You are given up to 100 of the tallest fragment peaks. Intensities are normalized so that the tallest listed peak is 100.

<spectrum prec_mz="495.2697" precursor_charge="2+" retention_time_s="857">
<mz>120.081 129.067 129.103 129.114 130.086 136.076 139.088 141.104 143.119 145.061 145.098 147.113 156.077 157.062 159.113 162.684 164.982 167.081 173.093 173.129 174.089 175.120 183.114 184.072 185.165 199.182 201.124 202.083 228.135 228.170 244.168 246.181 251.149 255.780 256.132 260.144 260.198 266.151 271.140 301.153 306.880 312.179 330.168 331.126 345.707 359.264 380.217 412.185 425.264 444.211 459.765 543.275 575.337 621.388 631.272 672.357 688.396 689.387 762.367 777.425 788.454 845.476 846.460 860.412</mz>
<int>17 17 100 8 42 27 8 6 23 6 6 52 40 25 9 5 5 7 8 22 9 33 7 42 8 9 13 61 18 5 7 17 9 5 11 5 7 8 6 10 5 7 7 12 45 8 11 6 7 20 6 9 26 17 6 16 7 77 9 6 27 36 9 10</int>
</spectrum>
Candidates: {"[Carbamidomethyl]-SGVNSELVK": "90%"}
Modifications: carbamidomethylation on the N-terminus; Molecular formula: C41H72N12O16; Mass error: +6.0 ppm; Matched intensity: 53%; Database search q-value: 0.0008; Residues the ladder does not order: S5-E6
Peak assignments: {"y1-18": 129.103, "y1-17": 130.086, "b1": 145.061, "y1": 147.113, "a2": 174.089, "b2-18": 184.072, "b2": 202.083, "y2-18": 228.170, "y2": 246.181, "internal GVN": 271.140, "b3": 301.153, "internal SEL": 330.168, "internal NSE": 331.126, "y3": 359.264, "internal NSEL": 444.211, "y5": 575.337, "b6": 631.272, "y6-17": 672.357, "y6": 689.387, "y7": 788.454, "y8": 845.476}

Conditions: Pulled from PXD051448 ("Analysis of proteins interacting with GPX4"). organism=Homo sapiens. Sample details: strain: A375; material: cell lysate; genotype: overexpression of Flag-GPX4; extract: anti-Flag immunoprecipitation. Protein digestion was performed with trypsin. The fragmentation method was HCD, and the measurements were made on LTQ Orbitrap.